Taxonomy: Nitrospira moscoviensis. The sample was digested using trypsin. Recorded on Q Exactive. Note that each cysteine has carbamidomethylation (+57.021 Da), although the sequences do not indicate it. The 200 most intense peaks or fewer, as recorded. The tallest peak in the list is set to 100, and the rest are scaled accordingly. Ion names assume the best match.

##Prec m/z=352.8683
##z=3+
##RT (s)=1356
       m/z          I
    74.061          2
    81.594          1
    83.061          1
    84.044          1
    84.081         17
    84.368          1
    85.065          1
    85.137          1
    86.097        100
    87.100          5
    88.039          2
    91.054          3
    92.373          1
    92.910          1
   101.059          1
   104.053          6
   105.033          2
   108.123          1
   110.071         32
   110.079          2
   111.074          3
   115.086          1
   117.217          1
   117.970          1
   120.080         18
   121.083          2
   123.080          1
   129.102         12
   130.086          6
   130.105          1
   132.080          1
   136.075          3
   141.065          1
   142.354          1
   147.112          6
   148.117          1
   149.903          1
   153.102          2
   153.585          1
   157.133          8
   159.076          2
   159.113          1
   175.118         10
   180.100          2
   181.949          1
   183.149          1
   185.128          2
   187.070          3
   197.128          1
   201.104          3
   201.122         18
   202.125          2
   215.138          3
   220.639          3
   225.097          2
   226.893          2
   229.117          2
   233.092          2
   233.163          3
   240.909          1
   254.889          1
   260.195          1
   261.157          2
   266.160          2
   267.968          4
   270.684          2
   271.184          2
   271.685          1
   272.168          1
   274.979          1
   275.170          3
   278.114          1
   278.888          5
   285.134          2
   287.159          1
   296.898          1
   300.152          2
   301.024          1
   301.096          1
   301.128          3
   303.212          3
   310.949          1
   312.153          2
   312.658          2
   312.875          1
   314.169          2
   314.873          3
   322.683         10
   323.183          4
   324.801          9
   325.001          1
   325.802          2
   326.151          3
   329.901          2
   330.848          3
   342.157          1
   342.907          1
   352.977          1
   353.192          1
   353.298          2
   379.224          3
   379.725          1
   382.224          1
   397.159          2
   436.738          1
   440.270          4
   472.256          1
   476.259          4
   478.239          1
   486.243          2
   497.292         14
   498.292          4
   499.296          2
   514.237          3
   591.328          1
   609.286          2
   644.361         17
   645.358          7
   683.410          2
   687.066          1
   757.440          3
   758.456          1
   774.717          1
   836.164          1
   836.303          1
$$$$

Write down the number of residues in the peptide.
Number of residues: 9.

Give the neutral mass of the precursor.
1055.583 Da. Working: subtract the proton mass 1.00728 from the m/z, then multiply by 3.

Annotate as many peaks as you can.
175.118: y1+ +R; 303.212: y2+ +K; 440.270: y3+ +H; 220.639: y3++; 497.292: y4+ +G; 644.361: y5+ +F; 322.683: y5++; 757.440: y6+ +I; 379.224: y6++; 436.738: y7++ +D; 472.256: y8++ +A; 185.128: b2+ +LA; 300.152: b3+ +D; 314.169: y5-NH3++; 157.133: a2+; 159.076: AD-CO internal; 187.070: AD internal; 201.122: DI-CO internal; 229.117: DI internal; 233.163: IF-CO internal; 261.157: IF internal; 266.160: HK internal; 323.183: GHK internal; 84.081: imm(K-NH3); 86.097: imm(L/I); 88.039: imm(D); 110.071: imm(H); 120.080: imm(F); 87.100: imm(L/I) iso1; 111.074: imm(H) iso1; 121.083: imm(F) iso1; 202.125: DI-CO internal iso1; 379.725: y6++ iso1; 498.292: y4+ iso1; 499.296: y4+ iso2

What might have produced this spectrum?
LADIFGHKR (99%)